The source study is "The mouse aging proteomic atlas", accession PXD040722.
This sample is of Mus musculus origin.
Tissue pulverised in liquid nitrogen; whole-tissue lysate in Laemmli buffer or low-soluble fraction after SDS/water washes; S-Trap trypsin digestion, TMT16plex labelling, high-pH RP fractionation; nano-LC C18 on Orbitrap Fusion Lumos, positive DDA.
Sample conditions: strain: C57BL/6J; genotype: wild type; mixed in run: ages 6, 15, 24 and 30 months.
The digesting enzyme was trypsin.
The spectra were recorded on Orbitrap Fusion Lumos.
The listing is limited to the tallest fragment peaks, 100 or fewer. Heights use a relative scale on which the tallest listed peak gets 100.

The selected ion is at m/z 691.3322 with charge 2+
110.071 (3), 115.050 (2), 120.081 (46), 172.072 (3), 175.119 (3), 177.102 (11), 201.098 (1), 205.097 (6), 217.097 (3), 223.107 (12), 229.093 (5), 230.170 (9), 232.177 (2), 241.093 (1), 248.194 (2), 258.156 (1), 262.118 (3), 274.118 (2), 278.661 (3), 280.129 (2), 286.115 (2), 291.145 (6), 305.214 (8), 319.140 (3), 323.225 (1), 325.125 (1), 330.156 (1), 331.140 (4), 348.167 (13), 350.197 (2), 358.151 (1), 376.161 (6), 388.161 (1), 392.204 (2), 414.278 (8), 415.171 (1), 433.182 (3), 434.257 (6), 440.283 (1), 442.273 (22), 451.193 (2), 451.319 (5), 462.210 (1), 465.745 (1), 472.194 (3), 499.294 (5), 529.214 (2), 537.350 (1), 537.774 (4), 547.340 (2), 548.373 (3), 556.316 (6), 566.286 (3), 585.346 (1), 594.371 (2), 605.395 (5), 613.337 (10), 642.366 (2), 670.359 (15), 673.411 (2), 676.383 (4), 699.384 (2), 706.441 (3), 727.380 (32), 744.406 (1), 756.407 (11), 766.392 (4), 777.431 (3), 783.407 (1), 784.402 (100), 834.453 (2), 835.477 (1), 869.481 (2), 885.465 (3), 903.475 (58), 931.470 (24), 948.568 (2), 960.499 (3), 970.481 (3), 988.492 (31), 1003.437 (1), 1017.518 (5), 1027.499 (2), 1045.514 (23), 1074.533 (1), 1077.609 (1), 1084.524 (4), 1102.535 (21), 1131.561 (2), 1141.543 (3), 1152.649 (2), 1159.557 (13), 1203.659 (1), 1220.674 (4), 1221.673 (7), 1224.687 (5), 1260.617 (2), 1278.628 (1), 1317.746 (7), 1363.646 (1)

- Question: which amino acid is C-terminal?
  G (glycine).

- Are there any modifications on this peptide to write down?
  Yes (a TMTpro tag on the N-terminus).

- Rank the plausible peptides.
  #1 [+304.2071]-HGGGGGGFGGGGFG (confidence 99%)

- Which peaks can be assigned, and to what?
  Imm-H = 110.071, internal GG = 115.050, Imm-F = 120.081, internal GGG = 172.072, y2-H2O = 205.097, y2 = 223.107, internal GGGG = 229.093, y3-H2O = 262.118, y3 = 280.129, tag ion = 305.214, y4-H2O = 319.140, a1 = 414.278, b1 = 442.273, y6 = 451.193, b2 = 499.294, b3 = 556.316, a4 = 585.346, b4 = 613.337, a5 = 642.366, b5 = 670.359, a6 = 699.384, b6 = 727.380, a7 = 756.407, b7-H2O = 766.392, b7 = 784.402, a8 = 903.475, b8 = 931.470, a9 = 960.499, b9-H2O = 970.481, b9 = 988.492, a10 = 1017.518, b10-H2O = 1027.499, b10 = 1045.514, a11 = 1074.533, b11-H2O = 1084.524, b11 = 1102.535, a12 = 1131.561, b12-H2O = 1141.543, b12 = 1159.557

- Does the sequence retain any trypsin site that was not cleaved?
  No missed sites.

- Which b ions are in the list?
  b1, b2, b3, b4, b5, b6, b7, b8, b9, b10, b11 and b12.

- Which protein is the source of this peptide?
  Keratin, type II cytoskeletal 2 epidermal (KRT2, P35908, Homo sapiens), residues 46 to 59.

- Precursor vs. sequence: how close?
  That is an error of +0.2 ppm, since the calculated m/z is 691.3321.